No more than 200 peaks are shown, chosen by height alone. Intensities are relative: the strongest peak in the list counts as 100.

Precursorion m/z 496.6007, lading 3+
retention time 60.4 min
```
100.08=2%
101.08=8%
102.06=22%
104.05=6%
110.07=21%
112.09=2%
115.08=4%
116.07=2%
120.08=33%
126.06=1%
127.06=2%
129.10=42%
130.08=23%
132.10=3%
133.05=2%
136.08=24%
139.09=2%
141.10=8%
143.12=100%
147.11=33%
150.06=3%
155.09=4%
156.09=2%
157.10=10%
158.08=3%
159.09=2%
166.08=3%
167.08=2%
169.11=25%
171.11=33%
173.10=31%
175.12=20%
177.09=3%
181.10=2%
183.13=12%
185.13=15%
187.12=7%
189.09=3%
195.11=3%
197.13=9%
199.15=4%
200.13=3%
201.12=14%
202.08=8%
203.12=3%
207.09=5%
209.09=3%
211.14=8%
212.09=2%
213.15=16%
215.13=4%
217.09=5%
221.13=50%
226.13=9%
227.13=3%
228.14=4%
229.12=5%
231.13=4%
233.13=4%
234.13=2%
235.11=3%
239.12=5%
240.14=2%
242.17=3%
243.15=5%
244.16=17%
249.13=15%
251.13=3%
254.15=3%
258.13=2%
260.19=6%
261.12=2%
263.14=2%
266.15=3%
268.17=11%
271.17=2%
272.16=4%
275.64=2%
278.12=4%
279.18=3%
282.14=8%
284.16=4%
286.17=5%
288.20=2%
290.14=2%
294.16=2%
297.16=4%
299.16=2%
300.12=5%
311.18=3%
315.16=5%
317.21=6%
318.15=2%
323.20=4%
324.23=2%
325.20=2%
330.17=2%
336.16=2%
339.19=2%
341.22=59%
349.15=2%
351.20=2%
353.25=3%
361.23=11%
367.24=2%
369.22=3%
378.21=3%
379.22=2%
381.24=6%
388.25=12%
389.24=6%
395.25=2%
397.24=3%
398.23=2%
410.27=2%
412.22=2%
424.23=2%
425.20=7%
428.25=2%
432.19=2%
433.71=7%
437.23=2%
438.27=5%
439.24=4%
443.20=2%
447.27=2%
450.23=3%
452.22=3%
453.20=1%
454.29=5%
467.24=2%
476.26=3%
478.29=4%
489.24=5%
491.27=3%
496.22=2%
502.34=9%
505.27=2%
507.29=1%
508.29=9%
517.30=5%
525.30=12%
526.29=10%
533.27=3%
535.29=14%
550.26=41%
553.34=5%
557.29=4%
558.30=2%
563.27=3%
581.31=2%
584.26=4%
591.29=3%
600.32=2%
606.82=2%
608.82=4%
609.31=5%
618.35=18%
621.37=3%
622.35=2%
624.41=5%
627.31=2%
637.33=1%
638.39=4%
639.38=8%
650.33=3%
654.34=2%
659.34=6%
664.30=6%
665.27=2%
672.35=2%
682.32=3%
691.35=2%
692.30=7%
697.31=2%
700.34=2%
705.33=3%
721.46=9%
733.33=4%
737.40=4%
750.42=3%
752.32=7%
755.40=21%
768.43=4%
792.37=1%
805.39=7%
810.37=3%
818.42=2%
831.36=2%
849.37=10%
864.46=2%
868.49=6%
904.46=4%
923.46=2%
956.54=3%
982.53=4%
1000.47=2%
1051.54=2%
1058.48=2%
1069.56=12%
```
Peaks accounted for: 143.12 a2; 129.10 y1-18; 147.11 y1; 120.08 immonium F; 171.11 b2; 102.06 immonium E; 755.40 y7; 110.07 immonium H; 618.35 y6; 535.29 y10^2; 1069.56 y10; 388.25 y4; 260.19 y2; 659.34 y12^2; 868.49 y8; 517.30 y5; 315.16 SNL internal; 737.40 y7-18; 608.82 y11^2; 982.53 y9; 272.16 b3; 378.21 y7^2; 650.33 y12-18^2; 452.22 SNLH internal; 254.15 b3-18; 1051.54 y10-18; 336.16 TFS internal; 318.15 TFS-18 internal
Call: AVTFSNLHTEAGLK
Confidence: confident
Other candidates: none found
Modifications: none | Error: +1.5 ppm | Bond coverage: 11 of 13 | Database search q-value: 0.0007

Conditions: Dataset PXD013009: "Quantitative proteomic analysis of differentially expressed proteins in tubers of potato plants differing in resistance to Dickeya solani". Derived from Solanum tuberosum. Lyophilized tuber tissue solubilized in ammonium bicarbonate/SDS, acetone precipitated, Lys-C and trypsin digested; nanoACQUITY BEH C18 nano-LC (5-35% acetonitrile, 180 min) coupled to Q Exactive, data-dependent MS/MS. Conditions of this sample: material: tuber tissue. The protease used was trypsin. Acquisition instrument: Q Exactive.